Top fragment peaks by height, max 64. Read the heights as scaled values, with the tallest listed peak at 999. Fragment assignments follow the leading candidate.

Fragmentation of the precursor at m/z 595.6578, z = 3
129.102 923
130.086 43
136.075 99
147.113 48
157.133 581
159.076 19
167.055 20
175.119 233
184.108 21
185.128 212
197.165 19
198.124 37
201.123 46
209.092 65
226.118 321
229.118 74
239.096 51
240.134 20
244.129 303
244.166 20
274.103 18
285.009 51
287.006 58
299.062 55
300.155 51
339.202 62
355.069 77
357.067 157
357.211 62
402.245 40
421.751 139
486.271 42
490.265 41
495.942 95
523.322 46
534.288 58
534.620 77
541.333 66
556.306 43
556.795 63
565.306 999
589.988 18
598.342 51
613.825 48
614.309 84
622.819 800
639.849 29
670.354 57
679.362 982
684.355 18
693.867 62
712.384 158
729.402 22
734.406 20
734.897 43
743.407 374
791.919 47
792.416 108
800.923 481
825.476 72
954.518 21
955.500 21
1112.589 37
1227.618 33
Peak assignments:
175.12: y1 +R
402.25: y3 +NI
421.75: y7^2
486.27: y8^2 +E
565.31: y10^2 +GT
622.82: y11^2 +D
679.36: y12^2 +L
743.41: y13^2 +K
495.94: y13^3
800.92: y14^2 +D
534.29: y14^3
185.13: b2 +AL
300.16: b3 +D
541.33: b5 +KL
1227.62: b12
614.31: b12^2
598.34: y5-NH3
712.38: y6-NH3
954.52: y8-NH3
1112.59: y10-NH3
556.31: y10-H2O^2
556.80: y10-NH3^2
670.35: y12-H2O^2
734.41: y13-H2O^2
734.90: y13-NH3^2
791.92: y14-H2O^2
792.42: y14-NH3^2
523.32: b5-H2O
157.13: a2
159.08: int GT
201.12: int LD-CO
229.12: int LD
244.13: int DK
274.10: int DGT
357.21: int LDK
534.62: y14^3 M+1
Candidate: ALDKLDGTEINGRNIR
Certainty: 99%
Modified residues: none; Molecular formula: C74H129N25O26; Monoisotopic mass: 1783.9541 Da; Share of listed intensity explained: 73%; Protein match: Serine/arginine-rich splicing factor 6 (SRSF6, Q13247); Location: 162-177; Taxon: Homo sapiens; Measured neutral mass: 1783.952 Da; Stretches of unproven order: A1-L2, G7-T8, I10-G12, N14-I15

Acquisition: The analysed material came from Homo sapiens. Experimental condition: clinical group: rheumatoid arthritis; material: CD14+ monocytes; method: LC-MS/MS Q Exactive. Digestion: trypsin. Ions fragmented via HCD.